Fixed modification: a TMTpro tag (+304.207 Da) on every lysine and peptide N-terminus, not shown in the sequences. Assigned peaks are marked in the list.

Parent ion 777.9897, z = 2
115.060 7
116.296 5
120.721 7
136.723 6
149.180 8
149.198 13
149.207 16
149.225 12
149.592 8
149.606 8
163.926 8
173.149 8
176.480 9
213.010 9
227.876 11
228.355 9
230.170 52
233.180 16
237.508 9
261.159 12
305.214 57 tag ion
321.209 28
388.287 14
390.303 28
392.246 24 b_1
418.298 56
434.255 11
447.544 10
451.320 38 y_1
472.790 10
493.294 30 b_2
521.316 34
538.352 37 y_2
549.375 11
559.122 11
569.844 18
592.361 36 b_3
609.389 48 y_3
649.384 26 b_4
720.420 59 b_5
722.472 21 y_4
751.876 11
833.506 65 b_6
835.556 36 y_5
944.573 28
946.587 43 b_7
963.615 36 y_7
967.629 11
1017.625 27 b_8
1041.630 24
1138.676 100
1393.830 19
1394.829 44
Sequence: STVGALLASK
Est. probability: 99%
Chemical formula: C57[13C]14H125N13[15N]4O20
Matched intensity: 45%
Taxon: Mus musculus
Measured neutral mass: 1553.965 Da
Residues whose order the peaks leave open: none

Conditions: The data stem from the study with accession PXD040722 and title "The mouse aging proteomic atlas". The biological material was derived from Mus musculus. Sample details: strain: C57BL/6J; genotype: wild type; mixed in run: ages 6, 15, 24 and 30 months. The proteins had been digested by trypsin. MS used: Orbitrap Fusion Lumos.